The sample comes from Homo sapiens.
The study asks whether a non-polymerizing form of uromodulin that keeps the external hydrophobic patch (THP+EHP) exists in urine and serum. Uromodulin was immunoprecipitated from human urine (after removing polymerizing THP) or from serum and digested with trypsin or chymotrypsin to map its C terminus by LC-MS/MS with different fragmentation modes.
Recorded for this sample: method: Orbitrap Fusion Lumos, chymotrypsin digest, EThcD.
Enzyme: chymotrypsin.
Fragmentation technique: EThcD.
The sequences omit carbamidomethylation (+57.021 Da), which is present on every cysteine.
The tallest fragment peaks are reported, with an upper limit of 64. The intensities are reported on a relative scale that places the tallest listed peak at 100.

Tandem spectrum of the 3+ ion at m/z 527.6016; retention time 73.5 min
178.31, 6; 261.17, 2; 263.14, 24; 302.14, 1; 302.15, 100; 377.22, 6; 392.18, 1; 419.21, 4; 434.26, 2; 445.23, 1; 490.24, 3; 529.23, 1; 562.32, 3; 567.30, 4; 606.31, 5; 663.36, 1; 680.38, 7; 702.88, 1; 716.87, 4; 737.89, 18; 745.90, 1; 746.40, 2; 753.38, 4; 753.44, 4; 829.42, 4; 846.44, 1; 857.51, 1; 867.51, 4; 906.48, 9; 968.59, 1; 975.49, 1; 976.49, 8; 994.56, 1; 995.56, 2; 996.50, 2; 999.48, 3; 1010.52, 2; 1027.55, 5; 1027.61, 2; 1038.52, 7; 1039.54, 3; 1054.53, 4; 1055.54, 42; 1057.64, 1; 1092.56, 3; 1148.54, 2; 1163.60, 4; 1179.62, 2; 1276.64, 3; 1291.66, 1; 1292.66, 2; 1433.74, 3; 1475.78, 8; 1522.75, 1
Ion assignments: 1179.62 is y10+ | 434.26 is z3+ | 606.31 is z5+ | 753.38 is z6+ | 1092.56 is z9+ | 1163.60 is z10+ | 1291.66 is z11+ | 702.88 is z12++ | 419.21 is c3+ | 490.24 is c4+ | 829.42 is c7+ | 976.49 is c8+ | 1148.54 is c10+ | 1276.64 is c11+ | 716.87 is c12++ | 1292.66 is z11+H+ | 975.49 is c8-H+
Sequences that fit:
1. CIQALPEFDGKRF (90%)
Modified residues: only the fixed ones | Molecular formula: C71H109N19O20S | Theoretical neutral mass: 1579.7817 Da | Mass error: +0.8 ppm | Matched intensity: 16% | Bonds covered: 9 of 12 | Observed mass: 1579.783 Da | Stretches of unproven order: L5-E7, D9-G10